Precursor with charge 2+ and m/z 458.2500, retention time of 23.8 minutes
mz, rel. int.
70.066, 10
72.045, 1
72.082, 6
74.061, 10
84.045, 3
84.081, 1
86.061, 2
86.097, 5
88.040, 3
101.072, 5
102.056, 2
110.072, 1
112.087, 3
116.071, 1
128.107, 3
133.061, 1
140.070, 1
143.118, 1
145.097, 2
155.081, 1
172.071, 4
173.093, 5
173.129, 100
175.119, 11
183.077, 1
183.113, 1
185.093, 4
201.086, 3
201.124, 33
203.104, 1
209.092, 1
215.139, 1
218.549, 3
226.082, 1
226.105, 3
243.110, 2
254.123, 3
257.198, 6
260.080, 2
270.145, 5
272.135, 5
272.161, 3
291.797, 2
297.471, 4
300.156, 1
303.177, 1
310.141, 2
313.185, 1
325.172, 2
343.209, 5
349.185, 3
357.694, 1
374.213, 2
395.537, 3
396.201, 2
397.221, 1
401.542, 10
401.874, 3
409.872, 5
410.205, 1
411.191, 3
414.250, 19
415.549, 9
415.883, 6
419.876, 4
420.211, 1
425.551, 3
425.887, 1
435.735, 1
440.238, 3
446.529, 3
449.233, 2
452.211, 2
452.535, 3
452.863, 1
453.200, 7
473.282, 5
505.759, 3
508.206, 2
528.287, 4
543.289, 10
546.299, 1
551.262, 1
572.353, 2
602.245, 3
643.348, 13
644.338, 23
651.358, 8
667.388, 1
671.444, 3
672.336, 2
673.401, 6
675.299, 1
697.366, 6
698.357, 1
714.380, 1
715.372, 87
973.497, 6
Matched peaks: {"175.12": "y_1", "343.21": "y_3", "414.25": "y_4", "543.29": "y_5", "644.34": "y_6", "715.37": "y_7", "201.12": "b_2", "272.16": "b_3", "397.22": "y_4-NH3", "697.37": "y_7-H2O", "349.19": "y_7-H2O^2+", "183.11": "b_2-H2O", "74.06": "a_1", "173.13": "a_2", "145.10": "int. AT-CO", "155.08": "int. AT-H2O", "173.09": "int. AT", "183.08": "int. EA-H2O", "201.09": "int. EA", "70.07": "immonium P", "72.08": "immonium V", "84.05": "immonium E-H2O", "102.06": "immonium E", "112.09": "immonium R-NH3"}
Candidate peptides:
1. TVATEAPAR - firm
Theoretical neutral mass: 914.4821 Da
Share of listed intensity explained: 61%
Cleavages seen: 6 of 8
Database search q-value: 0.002
From protein: Ubiquitin domain-containing protein UBFD1 (UBFD1, O14562)
Species: Homo sapiens
Order not shown by the fragments: T1-V2, P7-A8

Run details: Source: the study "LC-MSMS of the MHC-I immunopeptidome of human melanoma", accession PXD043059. Species of origin: Homo sapiens. Sample details: extract: MHC class I immunoprecipitated peptides. Prep note: protease digestion skipped. Note that the instrument was orbitrap.